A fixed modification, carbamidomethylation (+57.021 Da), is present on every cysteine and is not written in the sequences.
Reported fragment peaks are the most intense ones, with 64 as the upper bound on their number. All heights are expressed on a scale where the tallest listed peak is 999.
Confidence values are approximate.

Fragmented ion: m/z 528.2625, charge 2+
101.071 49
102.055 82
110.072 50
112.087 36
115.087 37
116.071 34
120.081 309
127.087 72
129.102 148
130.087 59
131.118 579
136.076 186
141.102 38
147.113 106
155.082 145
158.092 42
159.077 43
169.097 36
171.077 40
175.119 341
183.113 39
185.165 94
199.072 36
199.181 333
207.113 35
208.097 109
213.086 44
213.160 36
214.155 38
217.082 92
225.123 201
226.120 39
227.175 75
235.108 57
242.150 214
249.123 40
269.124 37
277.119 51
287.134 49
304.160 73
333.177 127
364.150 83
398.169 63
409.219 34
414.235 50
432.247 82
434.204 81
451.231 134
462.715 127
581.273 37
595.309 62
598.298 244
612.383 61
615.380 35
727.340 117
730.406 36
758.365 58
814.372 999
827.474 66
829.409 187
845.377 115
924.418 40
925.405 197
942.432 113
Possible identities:
- LQSEFFER: very strong, 99%
PTMs: none
Monoisotopic mass: 1054.5084 Da
Mass error: +2.0 ppm
Bond coverage: 7 of 7
From protein: Uncharacterized protein (D9Q98_005915, A0A9D4Z115)
Protein's organism: Chlorella vulgaris
Measured neutral mass: 1054.510 Da
Stretches of unproven order: none
Fragment annotation:
  101.071 Imm-Q
  102.055 Imm-E
  112.087 Imm-R-NH3
  120.081 Imm-F
  158.092 y1-NH3
  175.119 y1
  199.072 int SE-H2O
  214.155 a2
  217.082 int SE
  225.123 b2-NH3
  242.150 b2
  249.123 int EF-CO
  277.119 int EF
  287.134 y2-NH3
  304.160 y2
  364.150 int SEF
  434.204 y3-NH3
  451.231 y3
  462.715 y7-H2O^2
  581.273 y4-NH3
  598.298 y4
  727.340 y5
  814.372 y6
  924.418 y7-H2O
  925.405 y7-NH3
  942.432 y7

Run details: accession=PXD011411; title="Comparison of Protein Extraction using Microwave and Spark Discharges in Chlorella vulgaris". The sample was prepared from Chlorella vulgaris. The proteins were cleaved with trypsin. Data were collected with HCD fragmentation on Q Exactive.